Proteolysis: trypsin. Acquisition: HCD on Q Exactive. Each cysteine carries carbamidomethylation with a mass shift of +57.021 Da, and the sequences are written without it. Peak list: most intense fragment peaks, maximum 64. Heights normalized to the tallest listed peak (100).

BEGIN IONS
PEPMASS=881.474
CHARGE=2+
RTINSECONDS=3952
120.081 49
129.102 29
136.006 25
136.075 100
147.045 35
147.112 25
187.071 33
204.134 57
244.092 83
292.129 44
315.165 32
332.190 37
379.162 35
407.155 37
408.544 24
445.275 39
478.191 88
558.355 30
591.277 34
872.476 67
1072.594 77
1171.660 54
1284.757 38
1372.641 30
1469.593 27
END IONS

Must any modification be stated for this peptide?
No, there is none to report.

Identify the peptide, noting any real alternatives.
DAGYALVTVADQLLQGK
Estimated probability: 99%

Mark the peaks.
147.112 → y1 +K
204.134 → y2 +G
332.190 → y3 +Q
445.275 → y4 +L
558.355 → y5 +L
872.476 → y8 +ADQ
1072.594 → y10 +TV
1171.660 → y11 +V
1284.757 → y12 +L
187.071 → b2 +DA
244.092 → b3 +G
407.155 → b4 +Y
478.191 → b5 +A
591.277 → b6 +L
129.102 → y1-H2O
315.165 → y3-NH3
379.162 → a4
292.129 → int AGY
136.075 → Y immonium

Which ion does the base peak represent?
You are looking at Y immonium at m/z 136.075, which corresponds to the immonium ion of tyrosine.